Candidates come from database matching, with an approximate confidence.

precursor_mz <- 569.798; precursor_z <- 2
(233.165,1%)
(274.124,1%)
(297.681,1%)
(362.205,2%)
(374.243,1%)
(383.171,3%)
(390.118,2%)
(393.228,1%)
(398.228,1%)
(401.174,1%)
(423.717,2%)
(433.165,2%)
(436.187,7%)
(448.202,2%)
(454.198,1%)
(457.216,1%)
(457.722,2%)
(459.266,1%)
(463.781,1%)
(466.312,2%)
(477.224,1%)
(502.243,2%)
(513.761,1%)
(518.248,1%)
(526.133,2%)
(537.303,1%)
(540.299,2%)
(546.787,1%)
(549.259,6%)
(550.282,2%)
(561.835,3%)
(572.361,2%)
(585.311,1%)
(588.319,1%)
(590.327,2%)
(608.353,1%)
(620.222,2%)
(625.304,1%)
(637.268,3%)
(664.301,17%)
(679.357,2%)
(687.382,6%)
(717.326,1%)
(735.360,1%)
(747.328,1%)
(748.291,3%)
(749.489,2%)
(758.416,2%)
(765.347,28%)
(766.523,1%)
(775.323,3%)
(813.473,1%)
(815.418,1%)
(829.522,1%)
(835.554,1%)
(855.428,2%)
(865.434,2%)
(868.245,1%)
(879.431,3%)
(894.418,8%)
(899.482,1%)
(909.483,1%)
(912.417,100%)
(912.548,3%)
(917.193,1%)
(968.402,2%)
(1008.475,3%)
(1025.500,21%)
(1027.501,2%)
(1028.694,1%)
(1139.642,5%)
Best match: ILFTDIC(+57.02)EK, 0.99
Calculated mass: 1137.5740 Da | Backbone bonds with an ion: 6 of 8 | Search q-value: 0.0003 | Residues the ladder does not order: C7-K9
Peaks accounted for: 436.187 y3, 664.301 y5, 765.347 y6, 383.171 y6^2, 912.417 y7, 1025.500 y8, 374.243 b3, 590.327 b5, 747.328 y6-H2O, 894.418 y7-H2O, 448.202 y7-NH3^2, 1008.475 y8-NH3, 274.124 internal-IC(+57.02)

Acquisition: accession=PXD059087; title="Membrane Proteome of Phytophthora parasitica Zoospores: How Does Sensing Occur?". The material is from Phytophthora nicotianae. Conditions of this sample: material: zoospore flagella membrane fraction; time: zoospore stage; medium: V8 liquid medium, then 2% water agar for 7 days, zoospores released in water; extract: membrane-enriched (Mem-PER), SDS-PAGE gel band in-gel tryptic digest. The digesting enzyme was trypsin. Instrument for these spectra: timsTOF Pro.